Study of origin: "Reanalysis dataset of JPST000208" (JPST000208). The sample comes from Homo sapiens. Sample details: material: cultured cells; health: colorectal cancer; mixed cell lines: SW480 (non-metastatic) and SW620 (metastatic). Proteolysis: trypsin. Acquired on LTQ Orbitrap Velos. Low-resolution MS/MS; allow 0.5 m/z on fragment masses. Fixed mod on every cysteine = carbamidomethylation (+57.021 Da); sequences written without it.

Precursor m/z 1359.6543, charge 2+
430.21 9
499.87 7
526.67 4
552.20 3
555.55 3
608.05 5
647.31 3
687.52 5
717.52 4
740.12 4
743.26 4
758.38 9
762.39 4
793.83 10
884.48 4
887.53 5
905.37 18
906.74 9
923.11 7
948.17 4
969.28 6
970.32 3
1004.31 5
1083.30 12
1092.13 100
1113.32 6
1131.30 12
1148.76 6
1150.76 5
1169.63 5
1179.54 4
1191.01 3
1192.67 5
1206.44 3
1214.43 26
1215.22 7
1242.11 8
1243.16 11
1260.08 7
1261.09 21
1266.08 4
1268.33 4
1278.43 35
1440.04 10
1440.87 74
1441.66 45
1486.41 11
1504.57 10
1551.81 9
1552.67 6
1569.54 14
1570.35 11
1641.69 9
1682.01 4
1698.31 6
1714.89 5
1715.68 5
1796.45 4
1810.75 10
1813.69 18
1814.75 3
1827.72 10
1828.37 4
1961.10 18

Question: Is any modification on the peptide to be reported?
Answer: No, none.

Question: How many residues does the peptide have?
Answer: A total of 24 residues.

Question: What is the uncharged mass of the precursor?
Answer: 2717.294 Da, obtained as 2 × (m/z − 1.00728).

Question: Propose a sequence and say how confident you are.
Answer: {"STFSLPEEEEEPEPLVFAEQPSVK": 0.99}

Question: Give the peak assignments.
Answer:
m/z 1092.13: y19++
m/z 1440.87: y13+
m/z 1278.43: b11+
m/z 1214.43: y11+
m/z 1813.69: b16+
m/z 905.37: y8+
m/z 1961.10: b17+
m/z 1569.54: y14+
m/z 1131.30: b10-H2O+
m/z 1570.35: y14+ isotope
m/z 1486.41: b13-H2O+
m/z 1810.75: y16-NH3+
m/z 1827.72: y16+
m/z 1504.57: b13+
m/z 430.21: y4+
m/z 758.38: y7+
m/z 1551.81: y14-H2O+
m/z 1148.76: y20++
m/z 1714.89: b15+
m/z 687.52: y6+
m/z 1004.31: y9+
m/z 762.39: b7+
m/z 1814.75: b16+ isotope

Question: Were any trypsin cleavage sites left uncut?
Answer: No.